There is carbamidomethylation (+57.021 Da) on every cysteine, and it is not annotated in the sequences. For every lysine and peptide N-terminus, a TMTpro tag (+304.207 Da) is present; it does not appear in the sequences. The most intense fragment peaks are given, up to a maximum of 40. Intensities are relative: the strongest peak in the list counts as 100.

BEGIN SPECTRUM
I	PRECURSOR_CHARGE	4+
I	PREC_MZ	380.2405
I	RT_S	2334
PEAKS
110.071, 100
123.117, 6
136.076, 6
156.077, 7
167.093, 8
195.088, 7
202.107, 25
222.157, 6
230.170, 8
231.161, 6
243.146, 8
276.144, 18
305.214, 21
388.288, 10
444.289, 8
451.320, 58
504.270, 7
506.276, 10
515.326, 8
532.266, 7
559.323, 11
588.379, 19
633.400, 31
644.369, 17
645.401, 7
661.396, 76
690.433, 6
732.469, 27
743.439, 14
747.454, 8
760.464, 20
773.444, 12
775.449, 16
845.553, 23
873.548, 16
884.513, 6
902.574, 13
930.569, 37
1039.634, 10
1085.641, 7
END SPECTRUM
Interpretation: RAEVLGHK
Chance of being right: 99%
Elemental formula: C55[13C]14H118N16[15N]4O17; Monoisotopic mass: 1516.9335 Da; Cleavages seen: 6 of 7; Source protein: Septin-9 (Septin9, Q80UG5); Protein positions: 135-142; Order not shown by the fragments: A2-E3
Labelled peaks:
Imm-H	110.071
b3+	661.396
y1+	451.320
b6+	930.569
a3+	633.400
a4+	732.469
a5+	845.553
tag ion	305.214
b4+	760.464
y2+	588.379
b3-NH3+	644.369
b5+	873.548
b4-NH3+	743.439
a6+	902.574
int(GH-CO)	167.093
b2-NH3+	515.326
int(GH)	195.088
y3+	645.401
b1++	231.161

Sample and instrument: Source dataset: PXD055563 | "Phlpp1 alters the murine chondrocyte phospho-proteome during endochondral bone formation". Taxon: Mus musculus. Sample conditions: material: chondrocytes; extract: total protein (unenriched); fraction: 09. enzyme=trypsin. Mass spectrometer: Orbitrap Fusion Lumos.